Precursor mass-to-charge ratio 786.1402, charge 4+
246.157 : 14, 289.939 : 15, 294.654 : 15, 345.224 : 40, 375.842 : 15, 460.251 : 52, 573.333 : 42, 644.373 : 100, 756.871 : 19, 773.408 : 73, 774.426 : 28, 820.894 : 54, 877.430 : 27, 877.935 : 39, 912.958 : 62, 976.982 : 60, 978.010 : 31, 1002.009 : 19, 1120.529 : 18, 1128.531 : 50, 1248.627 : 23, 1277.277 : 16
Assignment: WEFIRDGETIHQQLAQMGDLEAIDVAR (good)
Chemical formula: C137H213N39O44S; Calculated monoisotopic mass: 3140.5349 Da; Cleavages seen: 12 of 26; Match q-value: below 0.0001; From protein: ADP-ribosylhydrolase ARH1 (Adprh, P54923); Taxon: Mus musculus
Matched peaks:
y6: 644.373
y7: 773.408
b15++: 912.958
b16++: 976.982
b13++: 820.894
y4: 460.251
b19++: 1128.531
y5: 573.333
y3: 345.224
b14++ isotope: 877.935
b14++: 877.430
b12++: 756.871
y2: 246.157

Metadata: Sample organism: Mus musculus. Digestion enzyme: trypsin. MS2 spectra: HCD, acquired on Orbitrap Exploris 480.